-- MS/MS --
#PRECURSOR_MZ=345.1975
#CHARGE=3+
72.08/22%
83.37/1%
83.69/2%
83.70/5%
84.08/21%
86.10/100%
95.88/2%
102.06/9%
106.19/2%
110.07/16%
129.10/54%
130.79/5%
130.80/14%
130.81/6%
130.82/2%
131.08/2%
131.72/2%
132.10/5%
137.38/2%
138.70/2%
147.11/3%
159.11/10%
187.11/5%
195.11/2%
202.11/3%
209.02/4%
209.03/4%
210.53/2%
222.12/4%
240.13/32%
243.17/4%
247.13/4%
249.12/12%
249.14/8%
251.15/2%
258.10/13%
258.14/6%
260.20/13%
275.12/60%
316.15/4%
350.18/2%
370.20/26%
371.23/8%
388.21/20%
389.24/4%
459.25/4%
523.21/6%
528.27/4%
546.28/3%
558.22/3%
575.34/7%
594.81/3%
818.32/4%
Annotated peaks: 72.08: imm. V | 84.08: imm. K-NH3 | 86.10: imm. L/I | 102.06: imm. E | 110.07: imm. H | 132.10: y1 | 159.11: internal-SV-CO | 187.11: internal-SV | 240.13: internal-EK-H2O | 243.17: y2-NH3 | 247.13: a2 | 251.15: internal-HI | 258.14: internal-EK | 260.20: y2 | 275.12: b2 | 316.15: internal-SVE | 370.20: b3-H2O | 371.23: y3-H2O | 388.21: b3 | 389.24: y3 | 459.25: b4 | 528.27: b5-H2O | 546.28: b5 | 575.34: y5
Best hit: HHIASVEKL
Confidence in the match: 99%
Mods: none
Share of listed intensity explained: 69%
Bond coverage: 7 of 8
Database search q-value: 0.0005
Source protein: Phosphatidylinositol-3,5-bisphosphate 3-phosphatase MTMR6 (MTMR6, Q9Y217)
Residues: 51-59
Precursor neutral mass: 1032.571 Da
Order not shown by the fragments: none

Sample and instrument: The specimen is from Homo sapiens. Experimental condition: material: leukemic blasts; clinical group: acute myeloid leukemia; extract: MHC class I peptides. No protease was used to prepare these peptides. Measured on Q Exactive HF.